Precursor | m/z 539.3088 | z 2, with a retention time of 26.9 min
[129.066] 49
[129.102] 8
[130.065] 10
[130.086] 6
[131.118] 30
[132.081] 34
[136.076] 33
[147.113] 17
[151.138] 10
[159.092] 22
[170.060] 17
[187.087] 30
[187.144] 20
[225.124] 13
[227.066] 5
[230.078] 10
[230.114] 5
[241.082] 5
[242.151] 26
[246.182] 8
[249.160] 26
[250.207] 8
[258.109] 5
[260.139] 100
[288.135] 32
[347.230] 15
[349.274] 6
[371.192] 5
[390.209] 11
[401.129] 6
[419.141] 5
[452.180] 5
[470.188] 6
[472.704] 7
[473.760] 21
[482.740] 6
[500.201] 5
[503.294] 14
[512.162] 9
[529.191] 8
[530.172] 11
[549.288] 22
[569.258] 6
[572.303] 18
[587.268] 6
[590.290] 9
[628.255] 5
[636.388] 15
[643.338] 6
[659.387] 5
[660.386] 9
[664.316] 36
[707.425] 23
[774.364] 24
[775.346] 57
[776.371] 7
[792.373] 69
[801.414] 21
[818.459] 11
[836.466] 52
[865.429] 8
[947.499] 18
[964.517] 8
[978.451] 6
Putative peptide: IQEAGTEVVK[Label:2H(4)] (secure, 99%)
Modified residues: a SILAC label on K10 | Formula: C46H76[2H]4N12O17 | Error: +1.4 ppm | Share of listed intensity explained: 20% | Bonds covered: 7 of 9 | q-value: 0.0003 | From protein: Malate dehydrogenase, mitochondrial (MDH2, P40926) | Position in protein: 230-239 | Organism: Homo sapiens | Precursor neutral mass: 1076.603 Da | Order not fixed by the main ion series: G5-E7
Marked peaks: 151.138 [y1+] | 250.207 [y2+] | 349.274 [y3+] | 636.388 [y6+] | 707.425 [y7+] | 836.466 [y8+] | 964.517 [y9+] | 242.151 [b2+] | 371.192 [b3+] | 818.459 [y8-H2O+] | 947.499 [y9-NH3+] | 473.760 [y9-H2O++] | 225.124 [b2-NH3+]

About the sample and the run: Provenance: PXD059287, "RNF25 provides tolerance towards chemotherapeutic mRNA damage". The sample was prepared from Homo sapiens. The study asks how cells tolerate RNA damage caused by the chemotherapeutic nucleoside analogue azacytidine, and identifies RNF25 as a resistance factor and GCN1/GCN2 as mediators of the integrated stress response. Triple-SILAC-labelled HAP1 cells of different genotypes (control AAVS, RNF25, GCN1 or GCN2 knockout) were treated with cytidine or azacytidine for 4 hours. Labels were pooled, and ubiquitylome (diGly) and phosphoproteome enrichments were analysed. Recorded for this sample: strain: HAP1; material: cells; dose: 5 µM; time: 4 hours; extract: diGly (ubiquitin remnant) peptide enrichment. Cleavage enzyme: trypsin. Acquisition details: instrument Q Exactive Plus, fragmentation HCD.